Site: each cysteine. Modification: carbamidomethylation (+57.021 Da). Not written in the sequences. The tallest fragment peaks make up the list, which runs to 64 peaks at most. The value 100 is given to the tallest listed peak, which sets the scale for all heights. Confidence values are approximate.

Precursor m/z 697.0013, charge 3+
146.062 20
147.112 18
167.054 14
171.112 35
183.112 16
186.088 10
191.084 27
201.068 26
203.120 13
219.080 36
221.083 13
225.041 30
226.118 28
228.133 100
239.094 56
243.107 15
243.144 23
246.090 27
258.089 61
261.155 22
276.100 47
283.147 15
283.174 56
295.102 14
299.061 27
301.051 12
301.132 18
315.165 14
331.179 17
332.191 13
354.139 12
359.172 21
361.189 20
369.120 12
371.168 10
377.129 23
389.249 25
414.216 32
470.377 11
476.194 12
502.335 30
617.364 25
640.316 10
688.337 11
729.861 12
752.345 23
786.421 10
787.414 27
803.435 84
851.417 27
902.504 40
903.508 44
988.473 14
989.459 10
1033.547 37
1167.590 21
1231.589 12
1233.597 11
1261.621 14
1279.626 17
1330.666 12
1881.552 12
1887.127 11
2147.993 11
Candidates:
- MSGLGGQGAVTAAHVM[Oxidation]AMAANK (0.50)
- MSGLGGQGAVTAAHVMAM[Oxidation]AANK (0.50)
Source protein: Pyruvate:ferredoxin oxidoreductase gamma subunit (porC, A0A0K2G9G6)
Location: 10-31
Organism: Nitrospira moscoviensis
Precursor neutral mass: 2087.982 Da
Peak annotations for the first candidate:
ion	m/z
y1	147.112
a2	191.084
b2-18	201.068
b2	219.080
internal-GGQ	243.107
y2-18	243.144
b3-18	258.089
y2	261.155
b3	276.100
y3-17	315.165
y3	332.191
b4-18	371.168
y15^2	729.861
y7	752.345
y8-64	787.414
y8	851.417
y9	988.473
y12-64	1167.590
y12	1231.589
y13	1330.666
Likely also present: LGGMMVWDLNKK (2+, m/z 696.36): b2 171.112, b3 228.133, b4 359.172, y3 389.249, y4 502.335, y5 617.364, y6 803.435, y7 902.504, y8 1033.547

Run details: Species sampled: Nitrospira moscoviensis. Recorded for this sample: run type: fraction series; strain: M-1; genome: NZ_CP011801.1; material: cells; medium: NOB mineral salts medium with nitrite; setting: membrane bioreactor, steady state; extract: soluble protein fraction, high pH reversed-phase fractionated; fraction: high pH fraction 7. The digestion used trypsin. Spectra from Q Exactive.